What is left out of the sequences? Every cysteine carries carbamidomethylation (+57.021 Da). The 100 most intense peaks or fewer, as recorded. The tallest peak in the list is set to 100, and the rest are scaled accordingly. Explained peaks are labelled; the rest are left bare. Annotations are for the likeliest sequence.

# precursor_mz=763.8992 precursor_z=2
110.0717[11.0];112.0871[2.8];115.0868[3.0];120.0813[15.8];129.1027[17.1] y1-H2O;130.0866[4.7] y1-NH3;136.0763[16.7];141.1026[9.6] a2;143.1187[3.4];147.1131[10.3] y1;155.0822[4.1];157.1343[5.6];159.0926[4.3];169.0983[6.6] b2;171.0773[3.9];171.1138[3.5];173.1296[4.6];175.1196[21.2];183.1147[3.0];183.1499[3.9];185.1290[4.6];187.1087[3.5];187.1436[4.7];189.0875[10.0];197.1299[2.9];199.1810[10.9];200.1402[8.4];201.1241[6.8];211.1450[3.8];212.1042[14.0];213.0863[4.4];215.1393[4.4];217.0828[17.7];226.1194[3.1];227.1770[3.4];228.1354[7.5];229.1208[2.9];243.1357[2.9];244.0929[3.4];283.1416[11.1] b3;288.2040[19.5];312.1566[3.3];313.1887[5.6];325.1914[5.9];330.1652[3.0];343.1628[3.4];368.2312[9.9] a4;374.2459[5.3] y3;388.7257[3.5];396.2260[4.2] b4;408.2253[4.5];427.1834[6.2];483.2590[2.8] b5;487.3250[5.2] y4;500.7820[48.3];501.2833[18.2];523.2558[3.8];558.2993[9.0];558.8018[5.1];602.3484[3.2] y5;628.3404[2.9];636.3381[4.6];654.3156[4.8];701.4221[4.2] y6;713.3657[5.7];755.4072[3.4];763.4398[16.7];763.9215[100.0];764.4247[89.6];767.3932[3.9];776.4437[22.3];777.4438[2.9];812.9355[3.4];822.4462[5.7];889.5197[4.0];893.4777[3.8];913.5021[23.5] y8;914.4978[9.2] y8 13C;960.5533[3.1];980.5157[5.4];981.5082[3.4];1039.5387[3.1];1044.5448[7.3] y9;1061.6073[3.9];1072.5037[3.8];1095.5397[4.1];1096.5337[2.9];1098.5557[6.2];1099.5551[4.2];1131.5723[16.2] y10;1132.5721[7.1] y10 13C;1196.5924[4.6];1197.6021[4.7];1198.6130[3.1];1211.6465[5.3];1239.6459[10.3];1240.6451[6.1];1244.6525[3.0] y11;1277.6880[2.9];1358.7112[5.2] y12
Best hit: APNISMPDVDLNLK, probability 99%
Chemical formula: C66H111N17O22S; Monoisotopic mass: 1525.7810 Da; Precursor error: +1.8 ppm; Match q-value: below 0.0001; Source protein: Neuroblast differentiation-associated protein AHNAK (AHNAK, Q09666); Protein positions: 2450-2463; Measured neutral mass: 1525.784 Da

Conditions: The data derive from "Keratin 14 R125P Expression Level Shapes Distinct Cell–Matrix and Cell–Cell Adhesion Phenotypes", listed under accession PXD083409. The analysed material came from Homo sapiens. The sample: material: integrin adhesion complexes from keratinocytes; time: 72 h culture; extract: DTBP-crosslinked integrin adhesion complex isolation, in-gel trypsin digestion. Enzyme: trypsin. These spectra were measured on Q Exactive HF.